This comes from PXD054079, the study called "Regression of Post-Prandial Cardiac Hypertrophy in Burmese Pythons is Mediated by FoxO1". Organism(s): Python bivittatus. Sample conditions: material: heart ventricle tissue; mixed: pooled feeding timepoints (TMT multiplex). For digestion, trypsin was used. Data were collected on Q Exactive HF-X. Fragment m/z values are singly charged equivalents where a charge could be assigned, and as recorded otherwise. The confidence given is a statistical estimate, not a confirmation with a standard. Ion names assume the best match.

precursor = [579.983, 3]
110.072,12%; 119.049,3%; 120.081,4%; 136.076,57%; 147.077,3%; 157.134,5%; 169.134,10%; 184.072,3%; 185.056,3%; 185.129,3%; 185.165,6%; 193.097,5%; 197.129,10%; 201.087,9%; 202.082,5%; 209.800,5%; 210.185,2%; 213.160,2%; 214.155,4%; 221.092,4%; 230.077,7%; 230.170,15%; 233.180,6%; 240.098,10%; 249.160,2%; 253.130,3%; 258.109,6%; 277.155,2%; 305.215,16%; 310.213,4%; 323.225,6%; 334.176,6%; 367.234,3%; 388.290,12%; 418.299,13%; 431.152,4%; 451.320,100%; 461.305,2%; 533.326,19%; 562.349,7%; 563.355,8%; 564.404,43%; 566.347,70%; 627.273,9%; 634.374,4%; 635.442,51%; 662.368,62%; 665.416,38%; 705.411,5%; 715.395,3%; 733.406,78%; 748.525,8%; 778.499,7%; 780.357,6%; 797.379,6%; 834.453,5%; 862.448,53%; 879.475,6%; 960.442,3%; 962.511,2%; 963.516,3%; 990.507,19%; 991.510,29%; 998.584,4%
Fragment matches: 451.320 [y1 +K[TMTpro]] | 566.347 [y2 +D] | 665.416 [y3 +V] | 778.499 [y4 +L] | 998.584 [y6 +GY] | 230.077 [b2 +ND] | 431.152 [b5 +GGS] | 627.273 [b7 +PV] | 797.379 [b9 +IG] | 960.442 [b10 +Y] | 780.357 [b9-NH3] | 202.082 [a2] | 310.213 [internal-PVI] | 334.176 [internal-IGY] | 367.234 [internal-PVIG] | 136.076 [imm(Y)] | 305.215 [intact tag]
Likeliest peptide: NDGGSPVIGYLVDK[TMTpro]
ID confidence: very high
PTMs: a TMTpro tag on K14
Share of listed intensity explained: 38%
Bond coverage: 9 of 13
From protein: Titin (TTN, A0A9F5I8Y1)
Location: 14616-14629
Species: Python bivittatus
Neutral mass: 1736.927 Da